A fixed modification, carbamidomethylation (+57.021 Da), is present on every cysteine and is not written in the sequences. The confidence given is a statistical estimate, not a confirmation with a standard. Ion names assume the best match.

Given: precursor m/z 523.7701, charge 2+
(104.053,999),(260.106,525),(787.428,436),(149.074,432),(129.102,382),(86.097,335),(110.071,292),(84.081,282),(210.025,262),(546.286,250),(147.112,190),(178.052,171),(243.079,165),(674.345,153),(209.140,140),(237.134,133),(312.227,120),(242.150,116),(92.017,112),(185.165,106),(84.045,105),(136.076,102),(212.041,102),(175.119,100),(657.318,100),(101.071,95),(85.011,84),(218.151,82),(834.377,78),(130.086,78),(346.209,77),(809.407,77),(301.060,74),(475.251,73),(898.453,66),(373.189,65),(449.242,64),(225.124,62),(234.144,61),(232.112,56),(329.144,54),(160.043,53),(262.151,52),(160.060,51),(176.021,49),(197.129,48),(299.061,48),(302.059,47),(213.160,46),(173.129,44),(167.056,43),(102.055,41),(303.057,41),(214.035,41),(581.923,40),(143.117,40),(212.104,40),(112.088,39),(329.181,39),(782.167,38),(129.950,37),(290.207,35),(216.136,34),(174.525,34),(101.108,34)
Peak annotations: y1 at 147.112; y2 at 218.151; y3 at 346.209; y4 at 475.251; y5 at 546.286; y6 at 674.345; y7 at 787.428; b2 at 260.106; b3 at 373.189; y1-H2O at 129.102; y1-NH3 at 130.086; y3-NH3 at 329.181; y6-NH3 at 657.318; y8-NH3 at 898.453; y8-H2O^2 at 449.242; b2-NH3 at 243.079; a2 at 232.112; internal QL at 242.150; internal QAE at 329.144; imm E-H2O at 84.045; imm K-NH3 at 84.081; imm L/I at 86.097; imm Q at 101.071; imm K at 101.108; imm E at 102.055; imm M at 104.053
Suggested sequence: MQLQAEQAK [99%]
Molecular formula: C43H75N13O15S; Precursor mass error: +2.9 ppm; Bond coverage: 7 of 8; Observed mass: 1045.526 Da; Residues whose order the peaks leave open: M1-Q2

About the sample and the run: Taxon: Arabidopsis thaliana. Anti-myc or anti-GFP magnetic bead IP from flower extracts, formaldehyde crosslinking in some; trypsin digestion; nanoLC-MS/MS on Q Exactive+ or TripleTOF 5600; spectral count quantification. Protein cleavage by trypsin.